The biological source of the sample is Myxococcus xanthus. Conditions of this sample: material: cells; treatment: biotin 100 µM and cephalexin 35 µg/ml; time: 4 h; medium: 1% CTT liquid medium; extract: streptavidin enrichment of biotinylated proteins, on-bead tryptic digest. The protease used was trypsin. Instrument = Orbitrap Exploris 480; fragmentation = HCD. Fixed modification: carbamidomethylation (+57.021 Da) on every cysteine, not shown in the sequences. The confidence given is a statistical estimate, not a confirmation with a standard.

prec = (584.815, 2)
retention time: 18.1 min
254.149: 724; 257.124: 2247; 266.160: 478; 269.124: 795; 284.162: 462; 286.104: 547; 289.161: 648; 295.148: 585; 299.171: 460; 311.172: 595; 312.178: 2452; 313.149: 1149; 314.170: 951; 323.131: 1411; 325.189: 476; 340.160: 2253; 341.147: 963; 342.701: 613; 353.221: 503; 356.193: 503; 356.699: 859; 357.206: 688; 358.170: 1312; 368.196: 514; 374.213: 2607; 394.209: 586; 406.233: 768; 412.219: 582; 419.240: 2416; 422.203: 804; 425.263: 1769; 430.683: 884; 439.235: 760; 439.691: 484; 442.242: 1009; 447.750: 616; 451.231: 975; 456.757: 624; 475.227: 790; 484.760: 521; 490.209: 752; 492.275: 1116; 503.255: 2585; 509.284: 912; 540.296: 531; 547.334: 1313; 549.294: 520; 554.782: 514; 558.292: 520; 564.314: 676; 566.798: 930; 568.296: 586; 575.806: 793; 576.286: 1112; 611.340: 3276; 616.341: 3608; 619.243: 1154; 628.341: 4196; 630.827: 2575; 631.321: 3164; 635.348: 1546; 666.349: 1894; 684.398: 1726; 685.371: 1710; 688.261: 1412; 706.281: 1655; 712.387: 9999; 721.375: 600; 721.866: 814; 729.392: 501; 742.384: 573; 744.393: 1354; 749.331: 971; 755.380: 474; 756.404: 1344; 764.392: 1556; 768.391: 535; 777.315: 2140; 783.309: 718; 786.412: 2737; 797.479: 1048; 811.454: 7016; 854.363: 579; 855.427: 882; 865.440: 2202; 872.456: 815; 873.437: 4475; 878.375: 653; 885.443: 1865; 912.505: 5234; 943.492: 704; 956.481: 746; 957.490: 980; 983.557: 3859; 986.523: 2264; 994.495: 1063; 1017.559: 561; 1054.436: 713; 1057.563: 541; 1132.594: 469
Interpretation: ANATVTWLHR, probability 99%
PTMs: none; Molecular formula: C52H81N17O14; Explained intensity: 34%; Cleavages seen: 8 of 9; Measured neutral mass: 1167.615 Da; Stretches of unproven order: H9-R10
Annotated peaks: [(712.387, "y5"), (811.454, "y6"), (912.505, "y7"), (983.557, "y8"), (611.340, "y4"), (312.178, "y2"), (340.160, "b4-H2O"), (257.124, "b3"), (425.263, "y3"), (358.170, "b4"), (492.275, "y8²⁺"), (341.147, "b4-NH3"), (356.699, "y5²⁺"), (575.806, "prec-H2O²⁺"), (406.233, "y6²⁺"), (439.235, "b5-H2O"), (456.757, "y7²⁺"), (447.750, "y7-H2O²⁺"), (295.148, "y2-NH3"), (540.296, "y9-H2O²⁺"), (549.294, "y9²⁺"), (558.292, "b6")]